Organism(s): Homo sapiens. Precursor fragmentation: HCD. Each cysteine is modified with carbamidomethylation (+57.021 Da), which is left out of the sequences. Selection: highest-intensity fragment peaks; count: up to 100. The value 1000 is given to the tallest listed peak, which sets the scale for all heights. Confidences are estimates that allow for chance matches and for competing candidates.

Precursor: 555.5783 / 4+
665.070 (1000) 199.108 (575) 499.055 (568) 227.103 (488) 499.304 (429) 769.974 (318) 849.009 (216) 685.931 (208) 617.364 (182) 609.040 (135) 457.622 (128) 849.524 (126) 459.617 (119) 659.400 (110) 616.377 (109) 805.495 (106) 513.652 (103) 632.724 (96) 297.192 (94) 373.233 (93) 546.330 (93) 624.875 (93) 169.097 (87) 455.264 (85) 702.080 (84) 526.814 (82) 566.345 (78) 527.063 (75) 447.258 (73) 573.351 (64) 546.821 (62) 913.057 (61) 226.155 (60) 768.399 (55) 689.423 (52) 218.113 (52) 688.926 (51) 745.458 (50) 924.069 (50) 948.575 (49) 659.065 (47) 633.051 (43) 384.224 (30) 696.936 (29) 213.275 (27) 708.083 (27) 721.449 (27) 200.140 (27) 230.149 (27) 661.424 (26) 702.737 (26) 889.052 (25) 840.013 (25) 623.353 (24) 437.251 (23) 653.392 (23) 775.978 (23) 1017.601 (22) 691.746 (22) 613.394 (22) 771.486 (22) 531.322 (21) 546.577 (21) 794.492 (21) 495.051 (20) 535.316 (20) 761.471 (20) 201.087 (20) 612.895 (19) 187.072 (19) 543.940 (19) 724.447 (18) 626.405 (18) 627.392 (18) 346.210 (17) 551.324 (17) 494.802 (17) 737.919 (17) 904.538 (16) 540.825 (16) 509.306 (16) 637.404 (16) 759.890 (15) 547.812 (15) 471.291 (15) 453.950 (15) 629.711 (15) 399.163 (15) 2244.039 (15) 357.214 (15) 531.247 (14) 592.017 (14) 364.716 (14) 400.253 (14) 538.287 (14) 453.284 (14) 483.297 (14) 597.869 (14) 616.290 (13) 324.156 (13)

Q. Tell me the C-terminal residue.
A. Glutamine, Q.

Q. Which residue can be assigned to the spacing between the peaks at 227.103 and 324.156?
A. For a gap of 97.053, the match is proline (P), with residue mass 97.053.

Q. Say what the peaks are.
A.
169.097 → internal PA
199.108 → a2
200.140 → internal AK
201.087 → y2-NH3
218.113 → y2
226.155 → internal PK
227.103 → b2
230.149 → internal TK
297.192 → internal PAK
324.156 → b3
346.210 → y3
364.716 → y7-NH3²⁺
373.233 → y7²⁺
384.224 → internal PAKS
447.258 → y4
455.264 → internal PAKSA
457.622 → y13³⁺
499.055 → y20⁴⁺
499.304 → y20⁴⁺ 13C
509.306 → y10²⁺
513.652 → y15³⁺
546.330 → y5
551.324 → prec-NH3⁴⁺
566.345 → y17³⁺
573.351 → y11²⁺
609.040 → y18³⁺
617.364 → y6
626.405 → internal PKKGSK
632.724 → y19³⁺
637.404 → y12²⁺
665.070 → y20³⁺
685.931 → y13²⁺
691.746 → b21³⁺
708.083 → y21³⁺
721.449 → y14²⁺
737.919 → b15²⁺
745.458 → y7
769.974 → y15²⁺
805.495 → y16²⁺
849.009 → y17²⁺
904.538 → y18-NH3²⁺
913.057 → y18²⁺
948.575 → y19²⁺
1017.601 → y10

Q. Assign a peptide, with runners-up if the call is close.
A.
- PEPAKSAPAPKKGSKKAVTKAQ [0.99]